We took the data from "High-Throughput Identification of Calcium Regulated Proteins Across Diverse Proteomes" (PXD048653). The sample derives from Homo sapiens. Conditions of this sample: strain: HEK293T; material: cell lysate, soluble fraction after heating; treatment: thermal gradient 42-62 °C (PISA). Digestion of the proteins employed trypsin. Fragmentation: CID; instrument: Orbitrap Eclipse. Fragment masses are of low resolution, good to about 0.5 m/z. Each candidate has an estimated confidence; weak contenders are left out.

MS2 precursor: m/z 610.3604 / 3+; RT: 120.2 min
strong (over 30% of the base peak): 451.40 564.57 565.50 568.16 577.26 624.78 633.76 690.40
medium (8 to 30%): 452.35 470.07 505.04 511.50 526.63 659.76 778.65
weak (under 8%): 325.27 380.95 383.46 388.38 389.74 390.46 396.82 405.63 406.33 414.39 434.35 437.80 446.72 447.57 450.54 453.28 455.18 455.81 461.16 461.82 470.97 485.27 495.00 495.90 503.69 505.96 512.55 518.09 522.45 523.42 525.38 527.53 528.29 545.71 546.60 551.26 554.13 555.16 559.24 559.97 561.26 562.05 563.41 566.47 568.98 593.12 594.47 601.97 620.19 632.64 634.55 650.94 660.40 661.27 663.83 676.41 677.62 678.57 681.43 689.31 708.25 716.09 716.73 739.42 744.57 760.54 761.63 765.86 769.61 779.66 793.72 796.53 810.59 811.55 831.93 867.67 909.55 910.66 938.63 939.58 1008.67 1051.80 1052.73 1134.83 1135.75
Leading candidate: [+304.2071]-W[+3.9949]EDAQITLLK[+304.2071]
Estimated probability: 0.85
Other contenders: anything else (prob. 0.15)
Theoretical neutral mass: 1828.0591 Da | Intensity explained: 62% | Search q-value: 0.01 | Protein match: Sorting nexin-2 (SNX2, O60749) | Position in protein: 417-426 | Taxon: Homo sapiens | Measured neutral mass: 1828.059 Da | Residues whose order the peaks leave open: W1-A4
Fragment matches:
451.40 y1
452.35 y1+i
470.07 b5^2
526.63 b6^2
564.57 y2
565.50 y2+i
568.16 b7-H2O^2
577.26 b7^2
624.78 b8-H2O^2
633.76 b8^2
677.62 y3
678.57 y3+i
778.65 y4
810.59 b4
811.55 b4+i
938.63 b5
939.58 b5+i
1051.80 b6
1052.73 b6+i